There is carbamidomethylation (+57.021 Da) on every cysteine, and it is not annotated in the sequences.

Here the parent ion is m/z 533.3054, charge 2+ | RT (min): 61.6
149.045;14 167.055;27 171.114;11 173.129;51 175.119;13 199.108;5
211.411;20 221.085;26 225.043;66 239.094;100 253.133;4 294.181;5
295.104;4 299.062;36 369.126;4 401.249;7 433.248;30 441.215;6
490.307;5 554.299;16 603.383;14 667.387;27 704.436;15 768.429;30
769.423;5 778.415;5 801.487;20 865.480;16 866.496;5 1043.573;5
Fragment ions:
- 173.129: a(2)
- 294.181: y(2)
- 401.249: y(7)-64^2
- 433.248: y(7)^2
- 441.215: y(3)
- 554.299: y(4)
- 603.383: y(5)-64
- 667.387: y(5)
- 704.436: y(6)-64
- 768.429: y(6)
- 801.487: y(7)-64
- 865.480: y(7)
Possible sequences:
* SIPTLLM[+15.9949]FK | 99%
PTMs: oxidation on M7 | Precursor mass error: +2.1 ppm | Matched intensity: 40% | Backbone bonds with an ion: 6 of 8 | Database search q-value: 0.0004 | From protein: Thioredoxin (trx-1, Q57AF5) | Protein positions: 73-81 | Measured neutral mass: 1064.596 Da

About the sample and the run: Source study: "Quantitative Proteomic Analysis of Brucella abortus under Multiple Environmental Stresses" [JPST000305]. Biological source: Brucella abortus. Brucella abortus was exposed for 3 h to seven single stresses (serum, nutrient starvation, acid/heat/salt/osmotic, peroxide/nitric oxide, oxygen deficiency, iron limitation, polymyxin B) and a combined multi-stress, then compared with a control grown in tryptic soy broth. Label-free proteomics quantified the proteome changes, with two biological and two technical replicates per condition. The protease used was trypsin. The instrument used was Q Exactive.